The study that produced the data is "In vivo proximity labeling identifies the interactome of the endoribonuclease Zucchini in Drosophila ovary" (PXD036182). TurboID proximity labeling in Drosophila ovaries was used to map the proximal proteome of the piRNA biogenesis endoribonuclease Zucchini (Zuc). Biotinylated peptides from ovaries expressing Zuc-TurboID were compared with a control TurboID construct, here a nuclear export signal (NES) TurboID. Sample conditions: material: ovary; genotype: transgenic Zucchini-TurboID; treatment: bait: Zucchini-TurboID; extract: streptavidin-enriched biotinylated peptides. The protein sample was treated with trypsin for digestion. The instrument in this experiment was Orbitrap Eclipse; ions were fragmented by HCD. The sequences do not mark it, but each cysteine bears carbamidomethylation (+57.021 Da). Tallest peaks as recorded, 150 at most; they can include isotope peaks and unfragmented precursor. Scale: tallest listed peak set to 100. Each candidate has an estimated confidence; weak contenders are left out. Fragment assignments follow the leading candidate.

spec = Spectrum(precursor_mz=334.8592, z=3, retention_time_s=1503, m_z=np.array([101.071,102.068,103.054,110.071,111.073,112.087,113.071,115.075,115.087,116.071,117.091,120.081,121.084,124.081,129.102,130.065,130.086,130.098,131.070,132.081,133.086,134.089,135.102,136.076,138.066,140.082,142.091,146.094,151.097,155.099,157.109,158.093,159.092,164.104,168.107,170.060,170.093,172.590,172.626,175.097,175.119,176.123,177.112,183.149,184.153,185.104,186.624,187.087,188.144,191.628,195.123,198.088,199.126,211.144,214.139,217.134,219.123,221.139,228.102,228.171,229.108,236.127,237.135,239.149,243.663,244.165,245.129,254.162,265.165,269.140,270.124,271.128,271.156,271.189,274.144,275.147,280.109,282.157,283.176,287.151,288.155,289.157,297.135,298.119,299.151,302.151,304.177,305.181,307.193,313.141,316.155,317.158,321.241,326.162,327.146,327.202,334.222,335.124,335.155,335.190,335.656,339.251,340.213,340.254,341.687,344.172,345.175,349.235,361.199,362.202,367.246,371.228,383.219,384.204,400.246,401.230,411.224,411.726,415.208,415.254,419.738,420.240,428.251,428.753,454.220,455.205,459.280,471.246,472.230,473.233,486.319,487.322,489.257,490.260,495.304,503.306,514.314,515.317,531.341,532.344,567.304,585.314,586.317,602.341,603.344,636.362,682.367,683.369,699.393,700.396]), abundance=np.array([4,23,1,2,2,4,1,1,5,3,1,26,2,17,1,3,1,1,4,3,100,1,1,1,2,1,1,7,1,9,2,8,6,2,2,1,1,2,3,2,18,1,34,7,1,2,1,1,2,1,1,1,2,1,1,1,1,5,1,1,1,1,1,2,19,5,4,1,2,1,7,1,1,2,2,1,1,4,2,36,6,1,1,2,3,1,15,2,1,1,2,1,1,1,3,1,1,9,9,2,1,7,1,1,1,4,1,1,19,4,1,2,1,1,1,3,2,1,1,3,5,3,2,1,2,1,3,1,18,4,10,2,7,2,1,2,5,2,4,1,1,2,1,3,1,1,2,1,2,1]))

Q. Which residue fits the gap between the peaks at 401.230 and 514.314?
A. Peak-to-peak difference 113.084; matches leucine or isoleucine (L/I), residue mass 113.084.

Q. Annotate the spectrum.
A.
- y1, 175.119
- y2, 361.199
- y3, 489.257
- y4, 602.341
- y5, 699.393
- y6^2, 428.251
- b2, 304.177
- b3, 401.230
- b4, 514.314
- y1-H2O, 157.109
- y1-NH3, 158.093
- y2-NH3, 344.172
- y2-NH3^2, 172.590
- y3-H2O, 471.246
- y3-NH3, 472.230
- y4-NH3, 585.314
- y5-NH3, 682.367
- y5-NH3^2, 341.687
- y6-NH3^2, 419.738
- b2-NH3, 287.151
- b3-H2O, 383.219
- b3-NH3, 384.204
- a4, 486.319
- internal-RPL, 367.246
- internal-RPLQ, 495.304
- immonium Q, 101.071
- immonium R-NH3, 112.087
- immonium F, 120.081
- immonium W, 159.092
- immonium F iso1, 121.084
- y1 iso1, 176.123
- b2-NH3 iso1, 288.155
- b2-NH3 iso2, 289.157
- b2 iso1, 305.181
- y2-NH3 iso1, 345.175
- y2 iso1, 362.202
- y6-NH3^2 iso1, 420.240
- y6^2 iso1, 428.753
- y3-NH3 iso1, 473.233
- a4 iso1, 487.322
- y3 iso1, 490.260
- b4 iso1, 515.317
- y4-NH3 iso1, 586.317
- y4 iso1, 603.344
- y5-NH3 iso1, 683.369
- y5 iso1, 700.396

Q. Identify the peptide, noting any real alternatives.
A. FRPLQWR
Estimated probability: 99%

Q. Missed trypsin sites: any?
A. No site was missed.

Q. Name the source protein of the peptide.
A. LD38375p (Dmel\CG7728, Q9VVC9), residues 249 to 255.

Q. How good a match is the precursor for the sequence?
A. Using the theoretical m/z of 334.8592, one obtains an error of -0.1 ppm.

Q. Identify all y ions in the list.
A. y1, y2, y3, y4, y5 and y6.